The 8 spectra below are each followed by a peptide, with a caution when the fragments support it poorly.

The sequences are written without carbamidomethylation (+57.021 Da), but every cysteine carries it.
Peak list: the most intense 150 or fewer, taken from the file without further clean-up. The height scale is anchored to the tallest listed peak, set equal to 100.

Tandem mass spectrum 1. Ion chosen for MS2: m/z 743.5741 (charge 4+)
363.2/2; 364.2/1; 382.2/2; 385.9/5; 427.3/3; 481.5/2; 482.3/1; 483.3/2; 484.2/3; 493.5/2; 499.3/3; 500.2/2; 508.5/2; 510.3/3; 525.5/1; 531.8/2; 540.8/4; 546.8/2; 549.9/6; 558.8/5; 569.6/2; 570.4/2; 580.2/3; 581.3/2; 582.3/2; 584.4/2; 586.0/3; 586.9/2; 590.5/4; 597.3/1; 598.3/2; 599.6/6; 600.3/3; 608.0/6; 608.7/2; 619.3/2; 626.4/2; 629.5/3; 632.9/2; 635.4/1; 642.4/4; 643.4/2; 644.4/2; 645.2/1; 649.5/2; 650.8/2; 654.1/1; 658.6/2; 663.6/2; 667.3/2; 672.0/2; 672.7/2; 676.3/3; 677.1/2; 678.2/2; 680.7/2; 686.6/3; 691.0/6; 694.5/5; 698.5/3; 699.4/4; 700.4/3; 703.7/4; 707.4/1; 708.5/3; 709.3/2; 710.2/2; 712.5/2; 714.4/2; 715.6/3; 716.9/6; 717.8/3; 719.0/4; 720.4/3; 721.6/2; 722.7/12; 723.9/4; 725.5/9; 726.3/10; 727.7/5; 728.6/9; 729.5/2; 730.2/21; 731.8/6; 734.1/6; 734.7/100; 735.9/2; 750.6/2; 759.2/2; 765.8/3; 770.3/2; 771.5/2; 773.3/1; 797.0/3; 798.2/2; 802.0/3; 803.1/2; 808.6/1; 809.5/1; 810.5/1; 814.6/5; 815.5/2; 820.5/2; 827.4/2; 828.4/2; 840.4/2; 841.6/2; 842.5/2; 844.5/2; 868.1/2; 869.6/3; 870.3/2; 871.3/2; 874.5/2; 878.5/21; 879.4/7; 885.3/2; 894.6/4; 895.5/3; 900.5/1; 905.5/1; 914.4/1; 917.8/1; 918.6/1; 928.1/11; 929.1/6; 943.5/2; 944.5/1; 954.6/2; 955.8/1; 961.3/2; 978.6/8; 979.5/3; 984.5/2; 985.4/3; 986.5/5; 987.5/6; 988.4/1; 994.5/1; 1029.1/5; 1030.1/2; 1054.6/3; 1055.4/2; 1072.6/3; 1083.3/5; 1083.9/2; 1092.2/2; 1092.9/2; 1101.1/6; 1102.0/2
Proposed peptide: SRPENDAGSTTVQEFSTASHGSGM[+15.9949]DETR selected as M+1
ID confidence: very high, 98%
Runners-up: none close
Modifications: oxidation on M24
Theoretical neutral mass: 2969.2693 Da
Assigned peaks: b6 699.4 | y21^3+ 734.7 | b7 770.3 | b7 M+1 771.5 | y16^2+ 878.5 | y17^2+ 928.1 | y18^2+ 978.6

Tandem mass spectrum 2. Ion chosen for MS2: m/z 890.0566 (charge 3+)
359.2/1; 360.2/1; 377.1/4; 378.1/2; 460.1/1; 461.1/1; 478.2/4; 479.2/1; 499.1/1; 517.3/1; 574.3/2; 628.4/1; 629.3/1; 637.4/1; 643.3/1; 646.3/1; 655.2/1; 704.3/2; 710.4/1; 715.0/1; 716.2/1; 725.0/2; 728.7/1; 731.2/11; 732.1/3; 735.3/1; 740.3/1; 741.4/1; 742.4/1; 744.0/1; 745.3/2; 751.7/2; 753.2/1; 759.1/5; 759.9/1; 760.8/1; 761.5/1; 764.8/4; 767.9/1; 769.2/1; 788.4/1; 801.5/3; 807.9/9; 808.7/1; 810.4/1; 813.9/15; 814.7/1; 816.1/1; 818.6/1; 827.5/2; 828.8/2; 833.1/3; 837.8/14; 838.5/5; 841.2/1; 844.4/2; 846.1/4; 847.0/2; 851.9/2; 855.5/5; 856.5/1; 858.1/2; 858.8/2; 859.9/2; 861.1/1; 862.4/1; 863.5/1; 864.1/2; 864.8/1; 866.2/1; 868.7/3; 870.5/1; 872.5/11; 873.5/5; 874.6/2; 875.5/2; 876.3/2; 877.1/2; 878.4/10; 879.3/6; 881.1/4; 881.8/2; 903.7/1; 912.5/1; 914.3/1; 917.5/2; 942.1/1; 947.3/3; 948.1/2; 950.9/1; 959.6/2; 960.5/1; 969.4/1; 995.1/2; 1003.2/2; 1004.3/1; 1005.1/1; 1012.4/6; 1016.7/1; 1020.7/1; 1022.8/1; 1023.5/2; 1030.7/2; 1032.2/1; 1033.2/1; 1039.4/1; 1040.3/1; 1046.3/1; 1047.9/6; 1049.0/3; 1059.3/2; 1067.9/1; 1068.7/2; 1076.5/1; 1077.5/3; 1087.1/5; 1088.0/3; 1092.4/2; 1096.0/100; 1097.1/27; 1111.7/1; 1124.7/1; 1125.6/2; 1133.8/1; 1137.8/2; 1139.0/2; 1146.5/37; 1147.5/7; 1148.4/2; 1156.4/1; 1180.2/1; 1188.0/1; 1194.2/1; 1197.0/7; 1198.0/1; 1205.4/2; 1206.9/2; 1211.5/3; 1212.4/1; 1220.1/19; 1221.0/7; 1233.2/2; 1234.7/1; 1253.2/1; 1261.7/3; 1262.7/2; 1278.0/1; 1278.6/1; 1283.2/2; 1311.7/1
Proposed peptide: NDFTPAEEEQVRKEN[+0.9840]EWCEEK
ID confidence: moderate, 65%
Runners-up: NDFTPAEEEQ[+0.9840]VRKENEWCEEK - very low, 25%
The fragments leave the site open.
Assigned peaks (top candidate): b3 377.1 | b3 M+1 378.1 | b4 478.2 | b4 M+1 479.2 | y17^3+ 731.2 | y19-18^3+ 807.9 | y19^3+ 813.9 | b14^2+ 837.8 | y17^2+ 1096.0 | y18^2+ 1146.5 | b19^2+ 1197.0 | y19^2+ 1220.1 | b20^2+ 1261.7

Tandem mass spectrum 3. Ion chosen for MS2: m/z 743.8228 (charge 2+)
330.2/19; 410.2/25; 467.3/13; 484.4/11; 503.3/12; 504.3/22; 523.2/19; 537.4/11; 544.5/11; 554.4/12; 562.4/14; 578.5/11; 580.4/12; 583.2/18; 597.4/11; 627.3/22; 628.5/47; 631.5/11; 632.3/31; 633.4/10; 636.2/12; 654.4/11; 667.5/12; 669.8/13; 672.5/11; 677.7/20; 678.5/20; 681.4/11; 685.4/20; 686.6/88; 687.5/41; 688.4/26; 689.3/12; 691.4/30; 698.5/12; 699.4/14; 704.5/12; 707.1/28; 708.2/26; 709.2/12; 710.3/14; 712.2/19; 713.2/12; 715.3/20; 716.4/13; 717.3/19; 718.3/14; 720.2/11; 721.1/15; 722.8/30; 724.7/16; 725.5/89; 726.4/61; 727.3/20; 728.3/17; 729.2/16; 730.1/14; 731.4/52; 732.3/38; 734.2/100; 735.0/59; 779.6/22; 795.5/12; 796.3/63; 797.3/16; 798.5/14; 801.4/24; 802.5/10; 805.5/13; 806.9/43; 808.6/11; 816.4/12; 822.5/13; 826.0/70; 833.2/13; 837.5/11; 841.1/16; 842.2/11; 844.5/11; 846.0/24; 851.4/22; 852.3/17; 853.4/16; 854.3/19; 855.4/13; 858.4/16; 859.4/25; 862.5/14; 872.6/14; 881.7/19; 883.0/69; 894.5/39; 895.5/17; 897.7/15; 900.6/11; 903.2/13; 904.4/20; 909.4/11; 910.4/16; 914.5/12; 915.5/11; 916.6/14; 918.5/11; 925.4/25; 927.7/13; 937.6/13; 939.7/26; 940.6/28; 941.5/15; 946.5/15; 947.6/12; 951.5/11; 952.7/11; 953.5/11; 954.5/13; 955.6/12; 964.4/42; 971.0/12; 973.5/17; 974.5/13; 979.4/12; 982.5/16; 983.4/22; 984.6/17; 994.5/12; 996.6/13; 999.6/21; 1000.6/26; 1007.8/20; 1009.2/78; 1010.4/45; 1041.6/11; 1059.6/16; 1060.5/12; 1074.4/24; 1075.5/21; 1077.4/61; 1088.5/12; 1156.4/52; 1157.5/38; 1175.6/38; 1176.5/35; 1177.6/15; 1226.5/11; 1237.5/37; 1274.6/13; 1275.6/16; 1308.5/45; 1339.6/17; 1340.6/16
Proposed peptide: DDVFDDFQEDLK selected as M+1
ID confidence: very high, 99%
Runners-up: none close
Modifications: none
Theoretical neutral mass: 1484.6307 Da
Assigned peaks: b3 330.2 | y4 504.3 | y10^2+ 628.5 | y5 632.3 | y5 M+1 633.4 | b6 707.1 | prec-18^2+ 734.2 | b7 854.3 | y7 894.5 | y7 M+1 895.5 | b8-18 964.4 | b8 982.5 | y8 1009.2 | y8 M+1 1010.4 | y9 1156.4 | y9 M+1 1157.5 | b10 1226.5 | b11 1339.6 | b11 M+1 1340.6

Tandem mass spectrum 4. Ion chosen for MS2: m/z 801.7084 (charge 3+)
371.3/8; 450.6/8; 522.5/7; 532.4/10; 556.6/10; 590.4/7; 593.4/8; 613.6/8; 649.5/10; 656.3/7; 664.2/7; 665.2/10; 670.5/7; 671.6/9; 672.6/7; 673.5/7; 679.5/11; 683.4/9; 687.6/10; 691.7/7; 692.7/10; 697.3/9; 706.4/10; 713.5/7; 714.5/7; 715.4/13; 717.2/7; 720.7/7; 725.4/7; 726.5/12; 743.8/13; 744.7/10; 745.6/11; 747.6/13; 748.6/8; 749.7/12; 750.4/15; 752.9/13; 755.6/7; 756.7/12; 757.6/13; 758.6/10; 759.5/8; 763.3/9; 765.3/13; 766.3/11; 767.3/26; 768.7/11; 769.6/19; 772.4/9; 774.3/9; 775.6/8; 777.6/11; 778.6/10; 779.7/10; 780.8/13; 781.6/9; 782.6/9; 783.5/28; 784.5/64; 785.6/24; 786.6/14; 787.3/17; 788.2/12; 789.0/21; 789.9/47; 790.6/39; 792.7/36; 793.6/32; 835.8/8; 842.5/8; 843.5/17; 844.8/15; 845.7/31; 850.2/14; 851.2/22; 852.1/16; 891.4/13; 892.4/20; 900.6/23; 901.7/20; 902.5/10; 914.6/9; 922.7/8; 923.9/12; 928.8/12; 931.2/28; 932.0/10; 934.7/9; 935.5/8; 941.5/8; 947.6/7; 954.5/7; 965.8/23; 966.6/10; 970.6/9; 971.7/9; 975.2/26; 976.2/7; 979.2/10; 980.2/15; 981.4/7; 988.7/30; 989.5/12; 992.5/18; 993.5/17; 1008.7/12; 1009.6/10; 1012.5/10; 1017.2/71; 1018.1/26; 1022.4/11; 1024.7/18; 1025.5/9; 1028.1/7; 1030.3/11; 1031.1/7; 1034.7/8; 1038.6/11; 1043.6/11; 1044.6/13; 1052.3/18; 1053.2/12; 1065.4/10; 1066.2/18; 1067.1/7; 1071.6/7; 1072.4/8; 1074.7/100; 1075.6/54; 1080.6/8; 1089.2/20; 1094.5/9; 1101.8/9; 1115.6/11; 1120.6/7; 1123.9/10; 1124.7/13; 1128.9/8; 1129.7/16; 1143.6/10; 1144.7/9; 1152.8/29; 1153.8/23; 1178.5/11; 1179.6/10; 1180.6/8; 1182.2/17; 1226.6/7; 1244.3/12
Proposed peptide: VGVDGN[+0.9840]GDLHFLWTNTNDWNK
ID confidence: very high, 98%
Runners-up: none close
Modifications: deamidation on N6
Theoretical neutral mass: 2402.0927 Da
Assigned peaks: b4 371.3 | b12^2+ 613.6 | b13^2+ 706.4 | b8 715.4 | y7 891.4 | y15^2+ 931.2 | y16^2+ 988.7 | y8 992.5 | y17^2+ 1017.2 | y18^2+ 1074.7 | y20^2+ 1152.8 | y9 1178.5 | y9 M+1 1179.6

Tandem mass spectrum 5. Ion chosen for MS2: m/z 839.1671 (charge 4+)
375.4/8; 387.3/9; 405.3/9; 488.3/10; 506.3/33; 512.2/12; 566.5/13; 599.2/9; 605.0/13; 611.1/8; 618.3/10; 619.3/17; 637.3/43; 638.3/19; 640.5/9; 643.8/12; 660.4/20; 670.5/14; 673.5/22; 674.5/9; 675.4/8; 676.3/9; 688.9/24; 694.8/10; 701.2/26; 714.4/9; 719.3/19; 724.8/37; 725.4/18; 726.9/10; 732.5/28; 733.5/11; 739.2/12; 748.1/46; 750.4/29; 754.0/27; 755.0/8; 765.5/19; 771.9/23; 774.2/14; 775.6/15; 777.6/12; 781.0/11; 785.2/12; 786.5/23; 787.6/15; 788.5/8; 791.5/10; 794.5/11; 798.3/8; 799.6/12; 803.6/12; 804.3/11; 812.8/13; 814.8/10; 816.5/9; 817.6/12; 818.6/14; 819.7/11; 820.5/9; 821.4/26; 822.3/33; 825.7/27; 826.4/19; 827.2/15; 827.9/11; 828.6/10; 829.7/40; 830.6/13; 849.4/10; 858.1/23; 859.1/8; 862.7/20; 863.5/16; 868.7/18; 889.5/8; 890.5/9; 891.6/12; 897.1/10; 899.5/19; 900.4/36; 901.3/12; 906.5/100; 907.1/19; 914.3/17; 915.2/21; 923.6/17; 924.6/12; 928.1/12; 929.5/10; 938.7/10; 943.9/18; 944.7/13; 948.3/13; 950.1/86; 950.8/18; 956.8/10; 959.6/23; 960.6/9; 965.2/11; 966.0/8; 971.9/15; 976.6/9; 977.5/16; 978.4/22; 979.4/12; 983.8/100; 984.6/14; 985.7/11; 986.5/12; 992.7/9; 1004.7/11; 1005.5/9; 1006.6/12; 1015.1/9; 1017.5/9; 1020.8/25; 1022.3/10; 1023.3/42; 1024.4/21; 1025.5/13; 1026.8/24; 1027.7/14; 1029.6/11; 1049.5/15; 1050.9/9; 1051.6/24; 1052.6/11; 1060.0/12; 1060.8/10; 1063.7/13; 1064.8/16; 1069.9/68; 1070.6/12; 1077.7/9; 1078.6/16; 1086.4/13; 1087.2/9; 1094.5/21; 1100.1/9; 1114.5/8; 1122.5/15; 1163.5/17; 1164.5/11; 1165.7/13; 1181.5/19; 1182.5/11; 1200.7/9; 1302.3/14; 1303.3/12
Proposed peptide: AAFIKPHGTITAANSSFLTDGASACLLMTEEK selected as M+1
ID confidence: low, 60%
Runners-up: AAFIKPHGTITAAN[+0.9840]SSFLTDGASACLLMTEEK - very low, 20%
The extra dalton could be deamidation or an isotope peak.
Assigned peaks (top candidate): y4-18 488.3 | y4 506.3 | y5 637.3 | y5 M+1 638.3 | b22^3+ 724.8 | y6 750.4 | b7 765.5 | b8 822.3 | b17^2+ 858.1 | b27^3+ or b9-17 906.5 | b9 923.6 | b9 M+1 924.6 | b28^3+ 950.1 | b19^2+ 965.2 | b29^3+ 983.8 | b31^3+ 1069.9 | y9 1094.5 | b24^2+ 1165.7 | y10 1181.5 | y10 M+1 1182.5 | b26^2+ 1302.3

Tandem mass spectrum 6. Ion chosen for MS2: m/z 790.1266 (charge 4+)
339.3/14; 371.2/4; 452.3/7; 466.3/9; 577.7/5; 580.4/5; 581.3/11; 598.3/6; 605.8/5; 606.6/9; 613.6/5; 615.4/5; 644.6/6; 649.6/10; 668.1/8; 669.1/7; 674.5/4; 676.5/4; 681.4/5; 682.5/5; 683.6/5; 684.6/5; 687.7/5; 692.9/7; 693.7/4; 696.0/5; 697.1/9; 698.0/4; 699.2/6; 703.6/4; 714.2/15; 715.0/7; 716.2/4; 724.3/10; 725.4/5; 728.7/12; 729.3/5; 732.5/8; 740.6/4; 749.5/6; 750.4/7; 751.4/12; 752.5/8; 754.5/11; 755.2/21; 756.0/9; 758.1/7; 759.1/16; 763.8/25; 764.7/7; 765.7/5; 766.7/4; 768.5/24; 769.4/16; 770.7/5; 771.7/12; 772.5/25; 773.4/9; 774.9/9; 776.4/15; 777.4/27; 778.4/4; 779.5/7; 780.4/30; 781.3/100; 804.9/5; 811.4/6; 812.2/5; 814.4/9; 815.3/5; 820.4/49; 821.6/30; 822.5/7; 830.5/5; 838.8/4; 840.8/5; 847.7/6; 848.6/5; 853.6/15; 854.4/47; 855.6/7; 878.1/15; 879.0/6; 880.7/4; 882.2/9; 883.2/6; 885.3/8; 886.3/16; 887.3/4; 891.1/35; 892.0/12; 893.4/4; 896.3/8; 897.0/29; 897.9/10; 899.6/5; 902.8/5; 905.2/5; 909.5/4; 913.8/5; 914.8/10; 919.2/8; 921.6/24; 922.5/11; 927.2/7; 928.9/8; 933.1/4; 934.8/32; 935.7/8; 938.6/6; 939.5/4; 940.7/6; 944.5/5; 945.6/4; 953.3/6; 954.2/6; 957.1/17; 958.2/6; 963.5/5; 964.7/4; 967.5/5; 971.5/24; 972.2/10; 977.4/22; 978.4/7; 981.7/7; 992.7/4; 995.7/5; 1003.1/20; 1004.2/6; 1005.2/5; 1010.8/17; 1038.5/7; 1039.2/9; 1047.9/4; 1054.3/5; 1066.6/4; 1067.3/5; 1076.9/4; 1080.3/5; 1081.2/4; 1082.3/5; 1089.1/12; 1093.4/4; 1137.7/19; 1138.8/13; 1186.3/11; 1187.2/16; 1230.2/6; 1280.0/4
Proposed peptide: QVQLETSPPTYASIVDSESGKKDDDYQR selected as M+1
ID confidence: moderate, 70%
Runners-up: Q[+0.9840]VQLETSPPTYASIVDSESGKKDDDYQR - very low, 5%
Assigned peaks (top candidate): b3-17 339.3 | y3 466.3 | y4 581.3 | b5 598.3 | b7-18 768.5 | y6 811.4 | y22^3+ 820.4 | y15^2+ 878.1 | y24^3+ 897.0 | y16^2+ 921.6 | y25^3+ 934.8 | y17^2+ 957.1 | y26^3+ 977.4 | y19^2+ 1089.1 | y20^2+ 1137.7 | y21^2+ 1186.3

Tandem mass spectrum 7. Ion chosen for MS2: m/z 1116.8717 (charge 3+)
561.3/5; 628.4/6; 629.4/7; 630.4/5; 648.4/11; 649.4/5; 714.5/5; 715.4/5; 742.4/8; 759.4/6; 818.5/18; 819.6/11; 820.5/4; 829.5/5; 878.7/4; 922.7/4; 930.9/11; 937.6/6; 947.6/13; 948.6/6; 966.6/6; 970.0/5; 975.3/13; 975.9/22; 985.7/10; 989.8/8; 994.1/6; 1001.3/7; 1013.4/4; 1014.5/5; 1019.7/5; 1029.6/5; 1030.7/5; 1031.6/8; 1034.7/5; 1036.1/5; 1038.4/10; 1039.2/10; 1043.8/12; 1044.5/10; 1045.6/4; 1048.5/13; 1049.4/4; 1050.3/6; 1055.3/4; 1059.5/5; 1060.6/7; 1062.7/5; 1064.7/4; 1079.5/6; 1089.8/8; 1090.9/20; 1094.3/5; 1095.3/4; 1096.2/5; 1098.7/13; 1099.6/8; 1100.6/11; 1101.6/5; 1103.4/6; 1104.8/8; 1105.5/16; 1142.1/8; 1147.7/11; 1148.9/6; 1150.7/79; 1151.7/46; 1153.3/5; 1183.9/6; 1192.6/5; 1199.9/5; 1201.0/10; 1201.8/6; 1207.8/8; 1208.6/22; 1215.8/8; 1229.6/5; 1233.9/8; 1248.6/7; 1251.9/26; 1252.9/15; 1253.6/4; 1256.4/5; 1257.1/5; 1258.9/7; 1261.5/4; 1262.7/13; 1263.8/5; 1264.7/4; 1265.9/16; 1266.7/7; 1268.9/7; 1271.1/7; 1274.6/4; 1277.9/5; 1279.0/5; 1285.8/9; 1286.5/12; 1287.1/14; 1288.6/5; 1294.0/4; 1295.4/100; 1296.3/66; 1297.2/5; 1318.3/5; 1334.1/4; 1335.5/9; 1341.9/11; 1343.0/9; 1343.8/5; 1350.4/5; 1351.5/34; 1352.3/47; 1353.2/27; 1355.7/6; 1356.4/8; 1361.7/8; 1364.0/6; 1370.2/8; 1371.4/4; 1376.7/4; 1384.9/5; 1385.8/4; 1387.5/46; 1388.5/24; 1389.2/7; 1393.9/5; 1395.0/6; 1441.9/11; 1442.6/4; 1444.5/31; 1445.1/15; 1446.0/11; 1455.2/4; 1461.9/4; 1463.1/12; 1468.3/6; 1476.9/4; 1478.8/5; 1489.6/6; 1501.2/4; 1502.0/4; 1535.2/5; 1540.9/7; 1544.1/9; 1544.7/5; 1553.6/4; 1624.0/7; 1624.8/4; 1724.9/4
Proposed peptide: MSELNALSSDPQSQ[+0.9840]HVFDVDSLEGLSSIVSR
ID confidence: low, 55%
Runners-up: MSELNALSSDPQ[+0.9840]SQHVFDVDSLEGLSSIVSR - very low, 25%; MSELNALSSDPQSQHVFDVDSLEGLSSIVSR selected as M+1 - very low, 5%
The extra dalton could be deamidation or an isotope peak.
Assigned peaks (top candidate): y5 561.3 | y6 648.4 | y6 M+1 649.4 | b7 759.4 | y8 818.5 | y8 M+1 819.6 | y17^2+ 930.9 | y9 947.6 | y9 M+1 948.6 | y19^2+ or y29-18^3+ 1038.4 | b10 1048.5 | b10 M+1 1049.4 | y10 1060.6 | y11 1147.7 | y21^2+ 1150.7 | y22^2+ 1208.6 | y23^2+ 1251.9 | y12 1262.7 | y12 M+1 1263.8 | b23^2+ 1265.9 | b24-18^2+ 1285.8 | y24^2+ 1295.4 | b25^2+ 1351.5 | y25^2+ 1352.3 | y13 1361.7 | y26^2+ 1387.5 | y27^2+ 1444.5 | y14 1476.9 | b14 1489.6 | b29^2+ 1544.1

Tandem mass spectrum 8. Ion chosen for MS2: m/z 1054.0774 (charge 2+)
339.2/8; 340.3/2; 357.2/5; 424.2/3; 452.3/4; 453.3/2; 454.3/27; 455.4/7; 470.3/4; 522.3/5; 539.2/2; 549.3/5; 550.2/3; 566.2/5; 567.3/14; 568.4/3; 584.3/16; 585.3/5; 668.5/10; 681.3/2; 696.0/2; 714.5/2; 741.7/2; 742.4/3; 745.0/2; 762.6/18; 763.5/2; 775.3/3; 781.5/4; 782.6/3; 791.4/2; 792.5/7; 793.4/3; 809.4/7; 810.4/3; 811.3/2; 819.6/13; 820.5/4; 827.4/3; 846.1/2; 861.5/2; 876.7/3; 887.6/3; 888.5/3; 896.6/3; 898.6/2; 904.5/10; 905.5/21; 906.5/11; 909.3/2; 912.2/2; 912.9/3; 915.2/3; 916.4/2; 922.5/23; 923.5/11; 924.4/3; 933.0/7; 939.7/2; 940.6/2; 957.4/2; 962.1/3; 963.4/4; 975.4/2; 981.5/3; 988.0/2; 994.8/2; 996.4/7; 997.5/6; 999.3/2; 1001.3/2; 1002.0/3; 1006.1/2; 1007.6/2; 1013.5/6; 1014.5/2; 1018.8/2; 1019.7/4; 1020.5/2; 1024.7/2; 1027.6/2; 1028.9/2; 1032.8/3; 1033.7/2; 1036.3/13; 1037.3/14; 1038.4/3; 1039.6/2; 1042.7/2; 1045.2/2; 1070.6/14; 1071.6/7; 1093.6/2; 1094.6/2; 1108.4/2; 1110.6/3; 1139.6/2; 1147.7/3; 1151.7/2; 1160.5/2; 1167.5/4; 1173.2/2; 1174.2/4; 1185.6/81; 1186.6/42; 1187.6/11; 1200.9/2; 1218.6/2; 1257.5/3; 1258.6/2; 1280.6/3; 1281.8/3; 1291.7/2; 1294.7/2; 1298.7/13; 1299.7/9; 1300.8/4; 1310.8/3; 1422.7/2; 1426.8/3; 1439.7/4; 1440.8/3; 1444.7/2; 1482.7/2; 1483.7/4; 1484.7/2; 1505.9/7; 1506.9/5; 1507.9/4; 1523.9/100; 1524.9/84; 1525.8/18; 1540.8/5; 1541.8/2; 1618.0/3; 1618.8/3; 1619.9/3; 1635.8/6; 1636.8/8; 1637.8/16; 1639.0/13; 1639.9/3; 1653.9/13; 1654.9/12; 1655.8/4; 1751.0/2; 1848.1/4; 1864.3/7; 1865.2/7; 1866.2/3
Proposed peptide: ELNLNPQIN[+0.9840]GTMLTIPIPK
ID confidence: high, 95%
Runners-up: none close
Modifications: deamidation on N9
Theoretical neutral mass: 2106.1395 Da
Assigned peaks: b4-18 452.3 | y4 454.3 | y4 M+1 455.4 | b4 470.3 | b5-18 566.2 | b5-17 or y5 567.3 | b5 584.3 | b5 M+1 585.3 | y6 668.5 | b6 681.3 | y14^2+ 762.6 | b7-18 791.4 | b7-17 792.5 | b7-17 M+1 793.4 | b7 809.4 | b7 M+1 810.4 | y15^2+ 819.6 | b8-18 904.5 | b8-17 905.5 | b8-17 M+1 906.5 | b8 922.5 | b8 M+1 923.5 | y10 1070.6 | y10 M+1 1071.6 | b10 1094.6 | y11 1185.6 | y11 M+1 1186.6 | y12 1298.7 | y12 M+1 1299.7 | b13-17 1422.7 | y13 1426.8 | b13 1439.7 | b13 M+1 1440.8 | y14-18 1505.9 | y14 1523.9 | y14 M+1 1524.9 | b14 1540.8 | b14 M+1 1541.8 | b15-18 1635.8 | b15-17 1636.8 | y15 1637.8 | y15 M+1 1639.0 | b15 1653.9 | b15 M+1 1654.9 | y17-17 1848.1

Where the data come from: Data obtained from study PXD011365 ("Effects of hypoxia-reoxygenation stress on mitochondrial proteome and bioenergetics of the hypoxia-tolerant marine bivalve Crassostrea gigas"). This one is from Magallana gigas. Digestion was done with trypsin. Fragment tolerance: 0.5 m/z.